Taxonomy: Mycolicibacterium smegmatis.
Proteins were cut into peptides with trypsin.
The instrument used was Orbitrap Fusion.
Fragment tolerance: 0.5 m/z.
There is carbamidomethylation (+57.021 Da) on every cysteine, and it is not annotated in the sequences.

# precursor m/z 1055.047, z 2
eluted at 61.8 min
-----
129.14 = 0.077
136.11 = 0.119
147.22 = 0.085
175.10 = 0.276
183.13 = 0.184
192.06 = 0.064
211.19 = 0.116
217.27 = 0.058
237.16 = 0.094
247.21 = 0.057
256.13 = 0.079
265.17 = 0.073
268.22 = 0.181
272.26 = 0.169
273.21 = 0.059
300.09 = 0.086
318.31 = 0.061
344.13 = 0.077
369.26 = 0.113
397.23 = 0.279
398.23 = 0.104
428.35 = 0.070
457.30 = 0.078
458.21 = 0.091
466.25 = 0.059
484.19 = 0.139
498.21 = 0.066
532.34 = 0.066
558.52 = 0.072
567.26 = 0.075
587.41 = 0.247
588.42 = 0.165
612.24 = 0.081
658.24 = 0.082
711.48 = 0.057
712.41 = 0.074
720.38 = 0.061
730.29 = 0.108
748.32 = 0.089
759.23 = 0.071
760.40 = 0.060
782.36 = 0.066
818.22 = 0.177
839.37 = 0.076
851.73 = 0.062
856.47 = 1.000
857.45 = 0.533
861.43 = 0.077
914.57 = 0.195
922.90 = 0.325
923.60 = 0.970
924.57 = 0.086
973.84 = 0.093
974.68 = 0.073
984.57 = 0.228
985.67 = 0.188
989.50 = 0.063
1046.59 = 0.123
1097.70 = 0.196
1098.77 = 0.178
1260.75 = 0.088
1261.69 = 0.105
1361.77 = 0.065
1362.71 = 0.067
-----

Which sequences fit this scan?
YTPLGESTYLKPGDEAIVR (99%)

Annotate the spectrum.
175.10: y(1)
237.16: a(2)
247.21: b(2)-H2O
256.13: y(2)-H2O
265.17: b(2)
344.13: b(3)-H2O
369.26: y(3)-H2O
457.30: b(4)-H2O
458.21: y(4) or b(4)-NH3
532.34: b(5)
587.41: y(5)
720.38: a(7)
730.29: b(7)-H2O
748.32: b(7)
818.22: y(15)++
839.37: y(8)-NH3
856.47: y(8)
857.45: y(8) iso1
922.90: y(17)++
973.84: y(18)++
984.57: y(9)
1097.70: y(10)
1260.75: y(11)
1361.77: y(12)
1362.71: y(12) iso1

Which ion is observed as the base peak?
What appears at m/z 856.47 is y(8), namely the last 8 residues (PGDEAIVR), charge 1+.

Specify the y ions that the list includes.
y1, y5, y8, y9, y10, y11, y12, y15, y17 and y18.